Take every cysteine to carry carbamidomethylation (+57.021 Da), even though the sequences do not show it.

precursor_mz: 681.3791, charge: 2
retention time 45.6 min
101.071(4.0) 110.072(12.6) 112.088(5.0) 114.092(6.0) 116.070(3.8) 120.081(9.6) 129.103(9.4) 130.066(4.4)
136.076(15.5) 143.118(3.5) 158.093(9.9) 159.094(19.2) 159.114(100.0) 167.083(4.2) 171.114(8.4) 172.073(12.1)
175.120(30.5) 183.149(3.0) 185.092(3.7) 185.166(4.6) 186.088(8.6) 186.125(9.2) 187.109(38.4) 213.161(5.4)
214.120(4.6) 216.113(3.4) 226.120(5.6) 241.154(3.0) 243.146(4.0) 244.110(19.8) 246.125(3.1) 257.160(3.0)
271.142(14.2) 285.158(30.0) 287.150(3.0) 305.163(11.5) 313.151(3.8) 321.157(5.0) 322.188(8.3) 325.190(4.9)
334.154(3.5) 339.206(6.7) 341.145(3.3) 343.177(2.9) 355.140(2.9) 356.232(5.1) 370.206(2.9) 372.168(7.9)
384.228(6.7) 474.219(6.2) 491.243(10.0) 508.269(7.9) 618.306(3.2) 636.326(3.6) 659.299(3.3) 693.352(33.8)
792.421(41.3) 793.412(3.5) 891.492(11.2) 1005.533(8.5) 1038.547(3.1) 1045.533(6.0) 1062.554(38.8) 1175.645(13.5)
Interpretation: SVIGNVVGQWFR
Confidence: near certain
Calculated mass: 1360.7252 Da | Error: +13.6 ppm | Matched intensity: 77% | Bonds covered: 10 of 11 | Observed mass: 1360.744 Da
Assigned peaks:
* 101.071 = imm(Q)
* 112.088 = imm(R-NH3)
* 120.081 = imm(F)
* 143.118 = int IG-CO
* 158.093 = y(1)-NH3
* 159.094 = imm(W)
* 159.114 = a(2)
* 171.114 = int IG
* 172.073 = int GN
* 175.120 = y(1)
* 185.166 = int VI-CO
* 186.088 = int GQ
* 186.125 = int NV-CO
* 187.109 = b(2)
* 213.161 = int VI
* 214.120 = int NV
* 271.142 = int GNV
* 285.158 = int IGN
* 305.163 = y(2)-NH3
* 322.188 = y(2)
* 334.154 = int WF
* 339.206 = b(4)-H2O
* 372.168 = int GQW
* 384.228 = int VIGN
* 491.243 = y(3)-NH3
* 508.269 = y(3)
* 636.326 = y(4)
* 693.352 = y(5)
* 792.421 = y(6)
* 891.492 = y(7)
* 1005.533 = y(8)
* 1045.533 = y(9)-NH3
* 1062.554 = y(9)
* 1175.645 = y(10)

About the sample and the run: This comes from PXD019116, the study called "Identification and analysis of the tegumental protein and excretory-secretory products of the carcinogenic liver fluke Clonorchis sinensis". Organisms in this study: Rattus norvegicus and Clonorchis sinensis. Recorded for this sample: time: adult stage. The protease used was trypsin. The instrument in this experiment was LTQ Orbitrap Elite.